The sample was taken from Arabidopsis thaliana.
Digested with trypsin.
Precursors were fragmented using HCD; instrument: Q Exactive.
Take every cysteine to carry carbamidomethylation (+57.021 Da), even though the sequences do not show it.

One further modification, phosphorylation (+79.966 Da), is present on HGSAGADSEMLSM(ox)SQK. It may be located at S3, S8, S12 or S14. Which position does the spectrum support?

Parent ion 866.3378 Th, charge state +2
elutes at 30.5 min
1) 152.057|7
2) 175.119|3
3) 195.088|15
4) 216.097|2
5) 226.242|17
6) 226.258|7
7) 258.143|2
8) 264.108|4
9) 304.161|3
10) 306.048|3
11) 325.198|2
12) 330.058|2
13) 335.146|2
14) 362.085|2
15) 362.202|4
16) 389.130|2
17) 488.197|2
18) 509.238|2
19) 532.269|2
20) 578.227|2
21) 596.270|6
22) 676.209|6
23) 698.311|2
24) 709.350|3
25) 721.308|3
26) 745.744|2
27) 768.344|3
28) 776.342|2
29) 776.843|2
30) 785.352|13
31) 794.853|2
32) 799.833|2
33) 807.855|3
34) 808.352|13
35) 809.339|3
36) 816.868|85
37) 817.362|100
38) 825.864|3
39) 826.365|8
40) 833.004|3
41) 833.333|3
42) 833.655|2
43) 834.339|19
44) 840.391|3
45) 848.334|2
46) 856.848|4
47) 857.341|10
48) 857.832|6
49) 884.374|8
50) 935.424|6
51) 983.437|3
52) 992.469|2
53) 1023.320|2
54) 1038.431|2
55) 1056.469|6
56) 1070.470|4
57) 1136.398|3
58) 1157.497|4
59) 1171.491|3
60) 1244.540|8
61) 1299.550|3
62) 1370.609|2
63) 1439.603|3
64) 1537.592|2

The assignment to S3 agrees with b7 at 676.209, y9 at 1056.469 and y10 at 1171.491, while the assignment to S8 does not. Localization to S3 is in line with y5 at 596.270, b7 at 676.209 and y9 at 1056.469; localization to S12 is not. A modification at S3 accounts for y5 at 596.270, b7 at 676.209 and y9 at 1056.469, whereas one at S14 does not. Modification site S3, peptide HGS(ph)AGADSEMLSM(ox)SQK.

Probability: 99%
Fragment annotation: precursor-CH4SO²⁺ (834.339), b2 (195.088), precursor-H2O²⁺ (857.341), precursor-NH3²⁺ (857.832), y9 (1056.469), b7 (676.209), y5 (596.270), b3-H3PO4 (264.108), y3 (362.202), y14-H3PO4 (1439.603), y10 (1171.491), y6 (709.350), b11 (1136.398), y12 (1299.550), y7 (840.391), y2-NH3 (258.143), b11-H3PO4 (1038.431), y5-CH4SO (532.269), b3 (362.085), b4-H3PO4 (335.146), b10 (1023.320), b7-H3PO4 (578.227), y4 (509.238), internal SQ (216.097), y9-CH4SO (992.469), y14 (1537.592)